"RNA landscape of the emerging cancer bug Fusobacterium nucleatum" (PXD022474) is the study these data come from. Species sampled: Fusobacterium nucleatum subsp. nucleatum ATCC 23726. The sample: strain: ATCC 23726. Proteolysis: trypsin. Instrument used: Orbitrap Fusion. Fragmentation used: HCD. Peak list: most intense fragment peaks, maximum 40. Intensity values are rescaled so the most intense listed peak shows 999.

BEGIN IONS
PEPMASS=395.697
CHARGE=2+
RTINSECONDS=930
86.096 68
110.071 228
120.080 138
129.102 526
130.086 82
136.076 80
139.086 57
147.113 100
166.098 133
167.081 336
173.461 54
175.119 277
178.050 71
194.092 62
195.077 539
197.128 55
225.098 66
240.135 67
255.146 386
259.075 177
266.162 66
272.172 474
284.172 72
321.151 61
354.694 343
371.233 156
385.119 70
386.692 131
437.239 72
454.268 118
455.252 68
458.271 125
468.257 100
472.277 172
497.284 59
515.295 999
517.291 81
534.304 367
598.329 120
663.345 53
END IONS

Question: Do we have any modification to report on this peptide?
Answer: Yes, modified as follows: oxidation on M2.

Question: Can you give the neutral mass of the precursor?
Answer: Subtract 1.00728 from the m/z and multiply the result by 2: 789.379 Da.

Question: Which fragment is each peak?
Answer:
175.119	y1
255.146	y2-17
259.075	b2-17
272.172	y2
371.233	y3
386.692	p-18^2+
458.271	y4
497.284	y5-18
515.295	y5
598.329	y6-64

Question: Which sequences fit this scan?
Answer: QM[+15.9949]GSVPR, probability 0.99

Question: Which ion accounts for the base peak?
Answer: Peak m/z 515.295 -> y5: the last 5 residues (GSVPR), charge 1+.